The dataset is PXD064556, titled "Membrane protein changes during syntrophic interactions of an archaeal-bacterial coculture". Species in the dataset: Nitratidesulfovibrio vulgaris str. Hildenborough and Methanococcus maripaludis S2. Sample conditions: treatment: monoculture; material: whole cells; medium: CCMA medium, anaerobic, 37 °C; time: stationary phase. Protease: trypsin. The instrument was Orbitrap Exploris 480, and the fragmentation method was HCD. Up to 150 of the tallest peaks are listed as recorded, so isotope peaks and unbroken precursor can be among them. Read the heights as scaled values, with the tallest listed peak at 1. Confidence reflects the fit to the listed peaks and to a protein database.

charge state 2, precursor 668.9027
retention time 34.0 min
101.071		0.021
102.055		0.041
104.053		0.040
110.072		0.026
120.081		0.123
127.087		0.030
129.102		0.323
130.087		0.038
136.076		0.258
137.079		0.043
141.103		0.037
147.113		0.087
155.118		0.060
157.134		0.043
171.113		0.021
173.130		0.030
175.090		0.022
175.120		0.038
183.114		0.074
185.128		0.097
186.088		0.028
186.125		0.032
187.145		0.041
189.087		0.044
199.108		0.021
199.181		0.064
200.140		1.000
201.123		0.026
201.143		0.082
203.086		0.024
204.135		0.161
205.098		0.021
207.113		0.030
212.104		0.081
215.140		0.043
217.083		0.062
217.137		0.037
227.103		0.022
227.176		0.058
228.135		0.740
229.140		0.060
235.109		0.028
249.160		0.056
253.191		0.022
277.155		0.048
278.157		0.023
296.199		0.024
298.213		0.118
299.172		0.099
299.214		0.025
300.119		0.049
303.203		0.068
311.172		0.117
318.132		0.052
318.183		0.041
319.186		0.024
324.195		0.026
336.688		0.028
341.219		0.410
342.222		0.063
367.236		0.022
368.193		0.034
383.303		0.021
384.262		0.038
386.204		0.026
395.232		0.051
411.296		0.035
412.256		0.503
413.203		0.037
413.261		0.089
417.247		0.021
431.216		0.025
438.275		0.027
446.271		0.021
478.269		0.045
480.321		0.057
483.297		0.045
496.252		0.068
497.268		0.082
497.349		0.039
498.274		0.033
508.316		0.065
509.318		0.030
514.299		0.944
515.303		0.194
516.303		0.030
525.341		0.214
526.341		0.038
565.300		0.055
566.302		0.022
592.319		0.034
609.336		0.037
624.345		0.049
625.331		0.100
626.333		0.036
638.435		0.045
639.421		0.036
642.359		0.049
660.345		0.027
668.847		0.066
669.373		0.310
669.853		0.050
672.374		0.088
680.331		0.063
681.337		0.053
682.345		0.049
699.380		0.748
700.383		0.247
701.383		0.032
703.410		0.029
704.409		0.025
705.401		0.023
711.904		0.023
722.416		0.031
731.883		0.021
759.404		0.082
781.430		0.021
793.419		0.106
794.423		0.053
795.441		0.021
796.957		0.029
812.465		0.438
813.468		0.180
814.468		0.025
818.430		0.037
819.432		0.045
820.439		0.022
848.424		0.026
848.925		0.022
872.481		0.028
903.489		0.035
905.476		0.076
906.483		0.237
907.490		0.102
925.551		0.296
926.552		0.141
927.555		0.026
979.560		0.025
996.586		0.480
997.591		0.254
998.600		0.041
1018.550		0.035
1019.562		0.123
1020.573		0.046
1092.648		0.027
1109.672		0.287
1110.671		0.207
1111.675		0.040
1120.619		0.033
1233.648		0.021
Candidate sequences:
* NIIALLGQPNVGK 99%
Modifications: none; Theoretical neutral mass: 1335.7874 Da; Share of listed intensity explained: 70%; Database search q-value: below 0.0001; Protein match: Ferrous iron transport protein B (feoB, Q6LZJ7); Location: 5-17; Species: Methanococcus maripaludis; Neutral mass: 1335.791 Da; Order not shown by the fragments: N1-I2
Assigned peaks: a2 = 200.140 | y5 = 514.299 | y7 = 699.380 | b2 = 228.135 | b4 = 412.256 | y10 = 996.586 | y8 = 812.465 | b3 = 341.219 | y1-H2O = 129.102 | y9 = 925.551 | y11 = 1109.672 | y10 iso1 = 997.591 | y7 iso1 = 700.383 | b5 = 525.341 | y11 iso1 = 1110.671 | y5 iso1 = 515.303 | y8 iso1 = 813.468 | y2 = 204.135 | y9 iso1 = 926.552 | internal IIA = 298.213 | internal PNV = 311.172 | y6-NH3 = 625.331 | internal LGQ = 299.172 | internal IA = 185.128 | b4 iso1 = 413.261 | y1 = 147.113 | y5-NH3 = 497.268 | a2 iso1 = 201.143 | internal PN = 212.104 | y3 = 303.203 | b5-NH3 = 508.316 | internal II-CO = 199.181 | b3 iso1 = 342.222 | b2 iso1 = 229.140 | internal II = 227.176 | b4-NH3 = 395.232 | y6 = 642.359 | internal IA-CO = 157.134 | y10 iso2 = 998.600 | y11 iso2 = 1111.675 | a5 = 497.349 | y1-NH3 = 130.087 | b5 iso1 = 526.341 | a4 = 384.262 | y6-NH3 iso1 = 626.333 | internal IIAL = 411.296 | internal PNVG = 368.193 | y5-NH3 iso1 = 498.274 | y7 iso2 = 701.383 | y2-H2O = 186.125 | b5-NH3 iso1 = 509.318 | y5 iso2 = 516.303 | internal GQ = 186.088 | y11-NH3 = 1092.648 | b3-NH3 = 324.195 | y9 iso2 = 927.555 | internal IIA iso1 = 299.214 | y8 iso2 = 814.468 | y10-NH3 = 979.560 | internal LG = 171.113 | y8-NH3 = 795.441 | imm(Q) = 101.071 | y4 = 417.247
Apparently also in the isolation window: FGILSDVVQTTR/2 at m/z 668.37, with y1 = 175.120 | b2 = 205.098 | b3 = 318.183 | y6 = 703.410 | y8 = 905.476 | y9 = 1018.550